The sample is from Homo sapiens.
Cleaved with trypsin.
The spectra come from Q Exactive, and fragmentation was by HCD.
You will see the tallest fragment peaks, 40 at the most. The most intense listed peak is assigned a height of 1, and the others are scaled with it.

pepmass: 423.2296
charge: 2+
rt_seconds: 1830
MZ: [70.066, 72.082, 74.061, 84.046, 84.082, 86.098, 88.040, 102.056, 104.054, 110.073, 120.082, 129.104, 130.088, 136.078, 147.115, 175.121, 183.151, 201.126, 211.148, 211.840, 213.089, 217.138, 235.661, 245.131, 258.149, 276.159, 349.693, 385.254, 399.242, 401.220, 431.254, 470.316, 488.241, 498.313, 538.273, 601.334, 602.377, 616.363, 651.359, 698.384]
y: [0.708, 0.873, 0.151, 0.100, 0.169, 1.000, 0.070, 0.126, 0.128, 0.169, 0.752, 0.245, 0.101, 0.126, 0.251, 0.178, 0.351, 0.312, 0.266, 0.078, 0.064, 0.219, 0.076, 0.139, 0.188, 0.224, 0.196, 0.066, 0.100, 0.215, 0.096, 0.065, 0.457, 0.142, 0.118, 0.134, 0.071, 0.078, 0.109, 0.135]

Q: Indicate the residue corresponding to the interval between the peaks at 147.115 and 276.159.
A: A gap of 129.044 fits glutamate (E), residue mass 129.043.

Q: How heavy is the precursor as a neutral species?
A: Computed: 844.445 Da. Method: (m/z − 1.00728) × 2.

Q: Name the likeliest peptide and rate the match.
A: FPLPDEK [0.99]

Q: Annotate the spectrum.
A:
70.07,immonium P
84.05,immonium E-H2O
84.08,immonium K-NH3
86.10,immonium L/I
88.04,immonium D
102.06,immonium E
120.08,immonium F
129.10,y1-H2O+
130.09,y1-NH3+
147.12,y1+
183.15,int PL-CO
211.15,int PL
213.09,int PD
217.14,a2+
245.13,b2+
258.15,y2-H2O+
276.16,y2+
349.69,y6++
488.24,y4+
698.38,y6+

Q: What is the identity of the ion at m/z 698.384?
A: Ion y6+ is the peak at m/z 698.384: the last 6 residues (PLPDEK), charge 1+.

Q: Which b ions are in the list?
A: b2.

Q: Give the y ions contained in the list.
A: y1, y2, y4 and y6.